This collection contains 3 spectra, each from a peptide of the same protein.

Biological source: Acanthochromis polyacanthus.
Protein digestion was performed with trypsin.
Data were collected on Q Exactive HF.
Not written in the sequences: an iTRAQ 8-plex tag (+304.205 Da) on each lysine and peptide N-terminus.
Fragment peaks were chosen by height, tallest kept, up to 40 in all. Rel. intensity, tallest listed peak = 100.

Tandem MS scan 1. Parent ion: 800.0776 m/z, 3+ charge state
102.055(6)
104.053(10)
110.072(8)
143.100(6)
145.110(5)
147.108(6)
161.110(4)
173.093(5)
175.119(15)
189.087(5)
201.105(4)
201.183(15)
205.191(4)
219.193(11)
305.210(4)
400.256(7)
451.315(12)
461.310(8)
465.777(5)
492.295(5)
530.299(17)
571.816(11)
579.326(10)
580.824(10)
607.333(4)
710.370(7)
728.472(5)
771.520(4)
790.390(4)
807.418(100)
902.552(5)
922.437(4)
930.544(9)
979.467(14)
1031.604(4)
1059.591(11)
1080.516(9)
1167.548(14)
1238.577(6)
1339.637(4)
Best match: RPAVAMETASTGDPMSGLFR 0.99
Peak assignments:
102.055(6) (immonium E)
104.053(10) (immonium M)
110.072(8) (n/a)
143.100(6) (n/a)
145.110(5) (n/a)
147.108(6) (n/a)
161.110(4) (n/a)
173.093(5) (TA internal)
175.119(15) (y1)
189.087(5) (ST internal)
201.105(4) (n/a)
201.183(15) (n/a)
205.191(4) (n/a)
219.193(11) (n/a)
305.210(4) (n/a)
400.256(7) (b5++)
451.315(12) (n/a)
461.310(8) (b1)
465.777(5) (b6++)
492.295(5) (y4)
530.299(17) (b7++)
571.816(11) (b8-H2O++)
579.326(10) (y5)
580.824(10) (b8++)
607.333(4) (b9-H2O++)
710.370(7) (y6)
728.472(5) (b4)
771.520(4) (n/a)
790.390(4) (y7-NH3)
807.418(100) (y7)
902.552(5) (a6)
922.437(4) (y8)
930.544(9) (b6)
979.467(14) (y9)
1031.604(4) (a7)
1059.591(11) (b7)
1080.516(9) (y10)
1167.548(14) (y11)
1238.577(6) (y12)
1339.637(4) (y13)

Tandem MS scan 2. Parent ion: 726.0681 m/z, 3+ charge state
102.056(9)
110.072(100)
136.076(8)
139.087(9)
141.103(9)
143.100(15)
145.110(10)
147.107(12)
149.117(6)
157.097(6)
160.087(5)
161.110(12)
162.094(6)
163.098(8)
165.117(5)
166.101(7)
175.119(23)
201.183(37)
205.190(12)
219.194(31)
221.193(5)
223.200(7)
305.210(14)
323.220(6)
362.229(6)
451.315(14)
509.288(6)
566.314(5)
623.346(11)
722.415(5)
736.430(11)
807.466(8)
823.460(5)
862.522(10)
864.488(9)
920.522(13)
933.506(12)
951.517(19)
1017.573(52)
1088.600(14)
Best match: GGFGLAGSHAPPTAYSILR 0.99
Peak assignments:
102.056(9) (n/a)
110.072(100) (immonium H)
136.076(8) (immonium Y)
139.087(9) (n/a)
141.103(9) (n/a)
143.100(15) (n/a)
145.110(10) (n/a)
147.107(12) (n/a)
149.117(6) (n/a)
157.097(6) (n/a)
160.087(5) (n/a)
161.110(12) (n/a)
162.094(6) (n/a)
163.098(8) (n/a)
165.117(5) (n/a)
166.101(7) (n/a)
175.119(23) (y1)
201.183(37) (n/a)
205.190(12) (n/a)
219.194(31) (n/a)
221.193(5) (n/a)
223.200(7) (n/a)
305.210(14) (whole tag)
323.220(6) (n/a)
362.229(6) (b1)
451.315(14) (n/a)
509.288(6) (y9++)
566.314(5) (b3)
623.346(11) (b4)
722.415(5) (y6)
736.430(11) (b5)
807.466(8) (b6)
823.460(5) (y7)
862.522(10) (n/a)
864.488(9) (b7)
920.522(13) (y8)
933.506(12) (b8-H2O)
951.517(19) (b8)
1017.573(52) (y9)
1088.600(14) (precursor++)

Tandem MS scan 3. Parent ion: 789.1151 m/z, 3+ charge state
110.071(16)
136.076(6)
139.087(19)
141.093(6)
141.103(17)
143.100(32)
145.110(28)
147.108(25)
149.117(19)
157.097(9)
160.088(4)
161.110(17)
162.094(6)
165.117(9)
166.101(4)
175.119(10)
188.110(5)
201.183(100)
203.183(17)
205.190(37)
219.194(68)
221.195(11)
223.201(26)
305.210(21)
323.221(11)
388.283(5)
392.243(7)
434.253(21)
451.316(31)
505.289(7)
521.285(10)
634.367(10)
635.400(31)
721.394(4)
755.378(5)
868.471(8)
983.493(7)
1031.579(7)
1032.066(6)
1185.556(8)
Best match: EASYLSDDLKPSK 0.99
Peak assignments:
110.071(16) (n/a)
136.076(6) (immonium Y)
139.087(19) (n/a)
141.093(6) (n/a)
141.103(17) (n/a)
143.100(32) (n/a)
145.110(28) (n/a)
147.108(25) (n/a)
149.117(19) (n/a)
157.097(9) (n/a)
160.088(4) (n/a)
161.110(17) (n/a)
162.094(6) (n/a)
165.117(9) (n/a)
166.101(4) (n/a)
175.119(10) (n/a)
188.110(5) (n/a)
201.183(100) (n/a)
203.183(17) (n/a)
205.190(37) (n/a)
219.194(68) (n/a)
221.195(11) (n/a)
223.201(26) (n/a)
305.210(21) (whole tag)
323.221(11) (n/a)
388.283(5) (n/a)
392.243(7) (n/a)
434.253(21) (b1)
451.316(31) (y1)
505.289(7) (b2)
521.285(10) (n/a)
634.367(10) (n/a)
635.400(31) (y3)
721.394(4) (n/a)
755.378(5) (b4)
868.471(8) (b5)
983.493(7) (n/a)
1031.579(7) (n/a)
1032.066(6) (n/a)
1185.556(8) (b8)

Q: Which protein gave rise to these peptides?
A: Reticulon (A0A3Q1F6M1).

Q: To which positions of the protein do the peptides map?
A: RPAVAMETASTGDPMSGLFR (64-83), EASYLSDDLKPSK (107-119), GGFGLAGSHAPPTAYSILR (403-421).

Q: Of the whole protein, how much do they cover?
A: Coverage = 52/735 residues = 7%.